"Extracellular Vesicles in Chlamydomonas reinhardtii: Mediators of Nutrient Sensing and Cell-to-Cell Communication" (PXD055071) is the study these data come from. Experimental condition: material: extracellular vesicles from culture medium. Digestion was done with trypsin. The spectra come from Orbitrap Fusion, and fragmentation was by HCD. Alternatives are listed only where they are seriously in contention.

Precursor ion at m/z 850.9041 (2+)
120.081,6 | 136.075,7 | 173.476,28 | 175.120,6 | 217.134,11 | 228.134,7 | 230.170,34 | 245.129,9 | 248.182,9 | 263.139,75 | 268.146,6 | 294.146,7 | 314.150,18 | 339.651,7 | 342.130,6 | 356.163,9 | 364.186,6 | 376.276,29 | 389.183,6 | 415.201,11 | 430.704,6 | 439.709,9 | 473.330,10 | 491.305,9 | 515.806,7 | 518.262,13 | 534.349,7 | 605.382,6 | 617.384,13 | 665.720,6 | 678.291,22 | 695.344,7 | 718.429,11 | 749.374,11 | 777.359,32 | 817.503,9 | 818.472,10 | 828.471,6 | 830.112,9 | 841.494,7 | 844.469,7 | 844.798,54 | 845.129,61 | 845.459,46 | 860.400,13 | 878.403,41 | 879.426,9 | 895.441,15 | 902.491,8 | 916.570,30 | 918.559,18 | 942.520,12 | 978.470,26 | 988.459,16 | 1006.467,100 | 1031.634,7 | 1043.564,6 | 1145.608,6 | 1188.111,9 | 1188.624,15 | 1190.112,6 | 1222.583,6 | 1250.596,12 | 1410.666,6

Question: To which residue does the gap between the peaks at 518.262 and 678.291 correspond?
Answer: The residue matching the gap of 160.029 is cysteine (C) with carbamidomethylation, residue mass 160.031.

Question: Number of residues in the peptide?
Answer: It has 12 residues.

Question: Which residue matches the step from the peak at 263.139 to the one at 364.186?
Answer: The residue matching the gap of 101.047 is threonine (T), residue mass 101.048.

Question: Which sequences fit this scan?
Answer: [TMT6plex]-C[Carbamidomethyl]QC[Carbamidomethyl]VTQPFSTPF
Certainty: very high

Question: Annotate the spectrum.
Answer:
b6	1006.467
y2	263.139
b5	878.403
whole tag	230.170
b4	777.359
a6	978.470
b3	678.291
b6-H2O	988.459
b5-H2O	860.400
b2	518.262
b8	1250.596
y2-H2O	245.129
y6	695.344
immonium F	120.081
y3	364.186

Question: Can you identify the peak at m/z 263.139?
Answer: The annotation at m/z 263.139 is y2, which stands for the last 2 residues (PF), charge 1+.

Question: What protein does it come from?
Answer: Pherophorin-C1 protein (Q3HTK6), residues 586 to 597 (shared; other genes: 1).

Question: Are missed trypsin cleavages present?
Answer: No.

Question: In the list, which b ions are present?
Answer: b2, b3, b4, b5, b6 and b8.